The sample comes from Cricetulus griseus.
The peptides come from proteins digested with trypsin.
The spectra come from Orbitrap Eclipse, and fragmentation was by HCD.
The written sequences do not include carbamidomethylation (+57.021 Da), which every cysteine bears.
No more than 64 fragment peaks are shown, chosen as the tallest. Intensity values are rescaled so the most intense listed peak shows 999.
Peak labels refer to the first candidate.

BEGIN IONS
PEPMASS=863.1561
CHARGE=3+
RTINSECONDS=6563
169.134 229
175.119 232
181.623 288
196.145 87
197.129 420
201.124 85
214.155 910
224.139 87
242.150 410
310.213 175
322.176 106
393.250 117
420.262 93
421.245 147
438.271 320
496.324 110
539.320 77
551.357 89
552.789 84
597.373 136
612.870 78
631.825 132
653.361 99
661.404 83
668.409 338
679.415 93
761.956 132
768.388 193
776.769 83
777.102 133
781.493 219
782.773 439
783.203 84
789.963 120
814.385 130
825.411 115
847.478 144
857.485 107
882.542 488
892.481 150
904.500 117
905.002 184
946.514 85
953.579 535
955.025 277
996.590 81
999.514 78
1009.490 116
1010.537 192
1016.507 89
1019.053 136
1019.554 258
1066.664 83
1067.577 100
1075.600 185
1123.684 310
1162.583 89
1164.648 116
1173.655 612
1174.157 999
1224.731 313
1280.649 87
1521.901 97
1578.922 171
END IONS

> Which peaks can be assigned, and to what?
y4: 496.324
y5 +T: 597.373
y6 +A: 668.409
y7 +I: 781.493
y8 +T: 882.542
y9 +A: 953.579
y10 +L: 1066.664
y11 +G: 1123.684
y12 +T: 1224.731
y12++: 612.870
y15 +PSL: 1521.901
y16 +G: 1578.922
y16++: 789.963
y17++ +N[Deamidated]: 847.478
y18++ +N: 904.500
y19++ +T: 955.025
y20++ +Q: 1019.053
y21++ +L: 1075.600
y23++ +PV: 1173.655
y23+++: 782.773
b2 +QI: 242.150
b4 +PV: 438.271
b5 +L: 551.357
b6 +Q: 679.415
y19-NH3++: 946.514
y20-NH3++: 1010.537
y23-H2O++: 1164.648
b2-H2O: 224.139
b3-NH3: 322.176
b4-H2O: 420.262
b4-NH3: 421.245
b6-H2O: 661.404
a2: 214.155
parent-NH3+++: 857.485
int. PV-CO: 169.134
int. PV: 197.129
int. SL: 201.124
int. IPV: 310.213
int. PVLQT: 539.320
int. PVLQTN: 653.361
y18++ iso1: 905.002
y20++ iso1: 1019.554
y23++ iso1: 1174.157

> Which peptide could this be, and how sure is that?
QIPVLQTNN[Deamidated]GPSLTGLATIATHLVK
Confidence: 98%